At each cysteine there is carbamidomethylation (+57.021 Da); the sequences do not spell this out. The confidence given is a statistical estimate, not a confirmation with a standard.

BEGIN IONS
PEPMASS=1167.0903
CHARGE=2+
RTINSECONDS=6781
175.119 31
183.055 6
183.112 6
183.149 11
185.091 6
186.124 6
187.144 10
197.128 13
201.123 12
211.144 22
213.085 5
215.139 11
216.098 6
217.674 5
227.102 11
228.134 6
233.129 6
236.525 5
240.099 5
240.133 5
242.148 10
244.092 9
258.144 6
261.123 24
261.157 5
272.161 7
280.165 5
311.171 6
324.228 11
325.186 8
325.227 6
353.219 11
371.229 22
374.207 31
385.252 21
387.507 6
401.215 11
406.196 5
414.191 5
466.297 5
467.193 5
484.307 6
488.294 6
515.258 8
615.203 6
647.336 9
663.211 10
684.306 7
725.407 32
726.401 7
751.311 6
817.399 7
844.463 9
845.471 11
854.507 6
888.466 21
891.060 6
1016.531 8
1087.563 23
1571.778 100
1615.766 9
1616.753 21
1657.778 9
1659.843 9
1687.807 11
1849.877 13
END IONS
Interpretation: ITIGVYDPCNLAQYPGWPLR (prob. 90%)
Modified residues: only the fixed ones
Calculated monoisotopic mass: 2332.1674 Da
Mass error: -0.6 ppm
Intensity explained: 44%
Cleavages seen: 9 of 19
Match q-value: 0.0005
Protein's organism: Homo sapiens
Order taken from the database: I1-T2, I3-G4, Y6-D7, P8-L11, P15-L19
Peak annotations:
175.119  y1+
187.144  a2+
197.128  b2-H2O+
215.139  b2+
272.161  internal-TIG
371.229  internal-TIGV
385.252  b4+
466.297  b5-H2O+
484.307  b5+
725.407  y6+
888.466  y7+
1016.531  y8+
1087.563  y9+
1571.778  y13+
1687.807  b15-H2O+
1849.877  y15+

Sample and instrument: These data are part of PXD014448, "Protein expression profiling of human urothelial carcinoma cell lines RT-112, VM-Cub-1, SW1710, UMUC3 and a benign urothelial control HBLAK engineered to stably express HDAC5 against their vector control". Sample from Homo sapiens. The study examines how stable lentiviral overexpression of HDAC5 changes the proteome of four urothelial carcinoma cell lines (RT112, VM-Cub-1, SW1710, UM-UC-3), each compared with its vector-only control. A benign immortalized urothelial cell line (HBLAK) with vector only was included as a non-cancerous reference. Experimental condition: strain: UM-UC-3; material: cultured cells; genotype: HDAC5 overexpression (lentiviral); health: urothelial carcinoma; medium: DMEM GlutaMAX with 10% fetal calf serum. The proteins underwent trypsin digestion. Recorded with HCD fragmentation (instrument: Q Exactive).